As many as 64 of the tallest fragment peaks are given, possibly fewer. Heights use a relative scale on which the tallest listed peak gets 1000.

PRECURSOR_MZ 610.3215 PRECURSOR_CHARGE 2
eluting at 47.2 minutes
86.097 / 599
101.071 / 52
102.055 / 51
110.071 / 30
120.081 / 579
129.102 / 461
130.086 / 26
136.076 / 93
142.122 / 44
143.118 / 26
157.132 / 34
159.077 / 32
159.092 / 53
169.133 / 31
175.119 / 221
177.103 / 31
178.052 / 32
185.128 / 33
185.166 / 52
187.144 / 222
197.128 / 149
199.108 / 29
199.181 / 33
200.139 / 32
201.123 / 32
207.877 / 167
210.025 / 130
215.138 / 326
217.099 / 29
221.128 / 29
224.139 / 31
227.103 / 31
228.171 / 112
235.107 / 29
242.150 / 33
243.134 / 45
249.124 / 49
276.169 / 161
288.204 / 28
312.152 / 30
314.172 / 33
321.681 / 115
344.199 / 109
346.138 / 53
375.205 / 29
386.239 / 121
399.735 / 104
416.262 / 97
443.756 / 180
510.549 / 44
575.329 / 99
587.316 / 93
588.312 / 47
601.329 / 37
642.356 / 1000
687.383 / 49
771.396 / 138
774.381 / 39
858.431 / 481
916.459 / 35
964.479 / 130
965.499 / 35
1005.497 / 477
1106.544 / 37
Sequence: LTFSEPEGALR
Probability correct: 99%
Lower-ranked matches: none in contention
PTMs: none
Molecular formula: C54H86N14O18
Calculated monoisotopic mass: 1218.6245 Da
Precursor mass error: +3.3 ppm
Bond coverage: 8 of 10
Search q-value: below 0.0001
Protein: Carboxymethylenebutenolidase (RAM_01380, A0A9R0U5Q5)
Protein positions: 19-29
Species: Amycolatopsis mediterranei
Neutral mass: 1218.628 Da
Peaks accounted for: imm L/I = 86.097 | imm E = 102.055 | imm F = 120.081 | internal-AL-CO = 157.132 | y1 = 175.119 | internal-AL = 185.128 | a2 = 187.144 | b2-H2O = 197.128 | internal-EP-CO = 199.108 | b2 = 215.138 | internal-FS-H2O = 217.099 | internal-TF-CO = 221.128 | internal-EP = 227.103 | internal-FS = 235.107 | internal-GAL = 242.150 | internal-TF = 249.124 | y2 = 288.204 | y6(2+) = 321.681 | b3-H2O = 344.199 | y4 = 416.262 | y6 = 642.356 | y7 = 771.396 | y8 = 858.431 | y9 = 1005.497 | y10 = 1106.544

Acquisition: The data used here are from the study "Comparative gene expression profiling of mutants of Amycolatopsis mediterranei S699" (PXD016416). Sample: Amycolatopsis mediterranei S699. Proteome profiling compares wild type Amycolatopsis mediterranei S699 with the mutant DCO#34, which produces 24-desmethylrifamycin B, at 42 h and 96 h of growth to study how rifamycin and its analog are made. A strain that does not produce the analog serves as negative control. Sample details: material: cells. Protease used: trypsin. Instrument for these spectra: Q Exactive.